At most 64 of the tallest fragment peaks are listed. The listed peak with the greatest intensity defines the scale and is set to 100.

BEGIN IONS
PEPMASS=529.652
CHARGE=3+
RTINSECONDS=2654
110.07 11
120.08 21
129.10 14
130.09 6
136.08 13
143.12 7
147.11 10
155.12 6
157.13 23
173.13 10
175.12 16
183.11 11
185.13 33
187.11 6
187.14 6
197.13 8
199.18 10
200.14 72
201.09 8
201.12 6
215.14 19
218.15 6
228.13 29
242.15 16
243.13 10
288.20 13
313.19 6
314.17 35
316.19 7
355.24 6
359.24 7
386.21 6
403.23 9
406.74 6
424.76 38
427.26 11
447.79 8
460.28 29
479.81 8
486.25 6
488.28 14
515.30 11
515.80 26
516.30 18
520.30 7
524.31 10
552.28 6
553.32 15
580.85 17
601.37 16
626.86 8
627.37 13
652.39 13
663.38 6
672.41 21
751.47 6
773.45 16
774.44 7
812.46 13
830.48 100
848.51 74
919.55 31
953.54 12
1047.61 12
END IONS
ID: LAELLQAPVVH[+57.0215]ALR
Estimated confidence: high
PTMs: carbamidomethylation on H11; Elemental formula: C72H123N21O19; Bonds covered: 12 of 13; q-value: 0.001; Order not shown by the fragments: L1-A2
Peak assignments: [(848.51, "y7"), (424.76, "y7^2"), (314.17, "b3"), (185.13, "b2"), (919.55, "y8"), (460.28, "y8^2"), (515.80, "y9-NH3^2"), (157.13, "a2"), (215.14, "internal EL-CO"), (580.85, "y10^2"), (242.15, "internal LQ"), (175.12, "y1"), (553.32, "y4"), (288.20, "y2"), (652.39, "y5"), (1047.61, "y9"), (110.07, "immonium H"), (427.26, "b4"), (243.13, "internal EL"), (524.31, "y9^2"), (201.09, "internal AE"), (197.13, "internal PV"), (359.24, "y3"), (751.47, "y6"), (355.24, "internal LLQ"), (313.19, "internal LQA")]

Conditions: Digestion enzyme: trypsin. Instrument = Orbitrap Fusion Lumos; fragmentation = HCD.